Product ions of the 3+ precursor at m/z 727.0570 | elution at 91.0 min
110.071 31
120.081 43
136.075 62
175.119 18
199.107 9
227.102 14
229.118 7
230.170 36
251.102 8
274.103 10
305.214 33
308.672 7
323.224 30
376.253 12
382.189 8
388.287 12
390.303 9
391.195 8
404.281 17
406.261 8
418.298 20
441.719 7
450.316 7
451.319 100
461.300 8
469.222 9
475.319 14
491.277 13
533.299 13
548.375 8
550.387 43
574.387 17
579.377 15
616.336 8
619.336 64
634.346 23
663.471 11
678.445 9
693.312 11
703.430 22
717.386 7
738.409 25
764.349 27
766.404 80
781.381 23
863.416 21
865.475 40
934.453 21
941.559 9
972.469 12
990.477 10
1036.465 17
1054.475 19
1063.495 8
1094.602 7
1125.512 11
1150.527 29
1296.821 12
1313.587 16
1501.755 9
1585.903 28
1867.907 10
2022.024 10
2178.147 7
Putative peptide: (tmtpro)-GGNTM(ox)TGDAIDYLVK(tmtpro) [99%]
Modifications: a TMTpro tag on the N-terminus, oxidation on M5 and a TMTpro tag on K15
Chemical formula: C82[13C]14H157N19[15N]4O31S
Calculated monoisotopic mass: 2178.1488 Da
Precursor error: +0.2 ppm
Backbone bonds with an ion: 9 of 14
From protein: Collagen alpha-1(XII) chain (Col12a1, Q60847)
Residues: 214-228
Species: Mus musculus
Precursor neutral mass: 2178.149 Da
Stretches of unproven order: G1-N3, T6-D8, D11-Y12
Assignments:
110.071 31 unknown
120.081 43 unknown
136.075 62 imm. Y
175.119 18 unknown
199.107 9 unknown
227.102 14 unknown
229.118 7 unknown
230.170 36 unknown
251.102 8 unknown
274.103 10 int. TGD
305.214 33 intact tag
308.672 7 unknown
323.224 30 unknown
376.253 12 unknown
382.189 8 unknown
388.287 12 unknown
390.303 9 unknown
391.195 8 unknown
404.281 17 unknown
406.261 8 unknown
418.298 20 unknown
441.719 7 unknown
450.316 7 unknown
451.319 100 y1
461.300 8 unknown
469.222 9 unknown
475.319 14 unknown
491.277 13 unknown
533.299 13 b3
548.375 8 unknown
550.387 43 y2
574.387 17 unknown
579.377 15 unknown
616.336 8 b4-H2O
619.336 64 unknown
634.346 23 b4
663.471 11 y3
678.445 9 unknown
693.312 11 unknown
703.430 22 unknown
717.386 7 b5-CH4SO
738.409 25 unknown
764.349 27 b5-NH3
766.404 80 unknown
781.381 23 b5
863.416 21 unknown
865.475 40 unknown
934.453 21 unknown
941.559 9 y5
972.469 12 unknown
990.477 10 b8-CH4SO
1036.465 17 b8-H2O
1054.475 19 b8
1063.495 8 unknown
1094.602 7 unknown
1125.512 11 b9
1150.527 29 unknown
1296.821 12 unknown
1313.587 16 unknown
1501.755 9 unknown
1585.903 28 unknown
1867.907 10 unknown
2022.024 10 unknown
2178.147 7 unknown

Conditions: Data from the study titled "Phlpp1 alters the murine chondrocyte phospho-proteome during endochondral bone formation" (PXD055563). The sample originates from Mus musculus. Conditions of this sample: material: chondrocytes; extract: total protein (unenriched); fraction: 01. The sample was digested using trypsin. Acquired on Orbitrap Fusion Lumos.